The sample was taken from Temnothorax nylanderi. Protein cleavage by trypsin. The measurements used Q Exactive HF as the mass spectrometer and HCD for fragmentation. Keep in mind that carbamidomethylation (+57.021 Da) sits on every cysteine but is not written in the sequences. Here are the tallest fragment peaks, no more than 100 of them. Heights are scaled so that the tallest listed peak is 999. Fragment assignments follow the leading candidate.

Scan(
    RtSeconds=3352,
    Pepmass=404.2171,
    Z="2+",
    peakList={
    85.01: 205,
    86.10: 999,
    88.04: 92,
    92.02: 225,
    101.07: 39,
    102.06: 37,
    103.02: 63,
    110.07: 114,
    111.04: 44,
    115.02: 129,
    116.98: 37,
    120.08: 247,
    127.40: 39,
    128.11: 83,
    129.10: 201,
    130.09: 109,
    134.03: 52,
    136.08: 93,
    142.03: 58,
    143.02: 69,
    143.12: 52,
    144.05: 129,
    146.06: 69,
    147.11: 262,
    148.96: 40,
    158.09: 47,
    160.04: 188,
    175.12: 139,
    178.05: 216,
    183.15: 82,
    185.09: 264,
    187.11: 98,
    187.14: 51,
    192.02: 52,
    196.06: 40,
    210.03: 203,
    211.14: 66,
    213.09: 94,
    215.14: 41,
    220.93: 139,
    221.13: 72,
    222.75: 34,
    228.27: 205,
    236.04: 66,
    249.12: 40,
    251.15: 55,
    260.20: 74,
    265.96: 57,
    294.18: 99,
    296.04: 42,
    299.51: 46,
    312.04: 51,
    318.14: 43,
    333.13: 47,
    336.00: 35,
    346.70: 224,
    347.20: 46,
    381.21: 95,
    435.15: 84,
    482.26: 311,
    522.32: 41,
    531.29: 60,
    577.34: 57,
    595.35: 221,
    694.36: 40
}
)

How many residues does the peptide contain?
Its length is 7 residues.

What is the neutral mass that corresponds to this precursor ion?
From (m/z − 1.00728) × 2 we get 806.420 Da.

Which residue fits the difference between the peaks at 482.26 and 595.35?
They sit 113.09 apart, and that matches leucine or isoleucine (L/I) (residue mass 113.08).

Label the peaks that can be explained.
[(86.10, "imm(L/I)"), (482.26, "y4"), (185.09, "a2"), (147.11, "y1"), (120.08, "imm(F)"), (346.70, "y6^2"), (595.35, "y5"), (129.10, "y1-H2O"), (130.09, "y1-NH3"), (294.18, "y2"), (381.21, "y3"), (213.09, "b2"), (88.04, "a1"), (183.15, "PL-CO internal"), (211.14, "PL internal"), (577.34, "y5-H2O"), (187.14, "LT-CO internal"), (215.14, "LT internal")]

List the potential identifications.
DPLTSFK
P(correct): 99%